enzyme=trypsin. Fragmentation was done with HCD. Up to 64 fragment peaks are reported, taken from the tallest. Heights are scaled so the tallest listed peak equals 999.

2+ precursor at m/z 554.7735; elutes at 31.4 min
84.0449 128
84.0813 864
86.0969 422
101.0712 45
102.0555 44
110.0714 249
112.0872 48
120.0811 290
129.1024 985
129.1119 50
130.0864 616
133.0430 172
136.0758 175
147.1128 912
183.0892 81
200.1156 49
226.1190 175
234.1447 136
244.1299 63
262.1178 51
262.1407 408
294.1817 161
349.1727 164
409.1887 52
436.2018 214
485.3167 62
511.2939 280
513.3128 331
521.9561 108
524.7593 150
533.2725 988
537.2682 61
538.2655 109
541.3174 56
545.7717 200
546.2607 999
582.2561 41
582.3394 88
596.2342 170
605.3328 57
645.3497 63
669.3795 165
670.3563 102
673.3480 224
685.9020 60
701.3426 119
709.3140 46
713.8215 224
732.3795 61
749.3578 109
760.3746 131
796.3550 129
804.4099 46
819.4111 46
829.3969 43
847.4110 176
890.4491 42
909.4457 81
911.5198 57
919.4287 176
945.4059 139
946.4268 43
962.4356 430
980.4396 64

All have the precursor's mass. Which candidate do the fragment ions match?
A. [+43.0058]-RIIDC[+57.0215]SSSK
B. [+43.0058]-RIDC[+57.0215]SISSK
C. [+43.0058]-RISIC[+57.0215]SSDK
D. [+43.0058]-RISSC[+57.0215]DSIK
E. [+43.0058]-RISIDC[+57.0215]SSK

C fits best.

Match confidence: 99%
Ion assignments: 84.0813 is Imm-K-17; 86.0969 is Imm-L/I; 112.0872 is Imm-R-17; 129.1024 is y1-18; 130.0864 is y1-17; 133.0430 is Imm-C(cam); 147.1128 is y1; 200.1156 is b1; 244.1299 is y2-18; 262.1407 is y2; 349.1727 is y3; 436.2018 is y4; 485.3167 is a4; 513.3128 is b4; 545.7717 is parent-18(2+); 546.2607 is parent-17(2+); 596.2342 is y5; 645.3497 is a5; 673.3480 is b5; 709.3140 is y6; 732.3795 is a6; 760.3746 is b6; 796.3550 is y7; 819.4111 is a7; 829.3969 is b7-18; 847.4110 is b7; 909.4457 is y8; 945.4059 is b8-17; 962.4356 is b8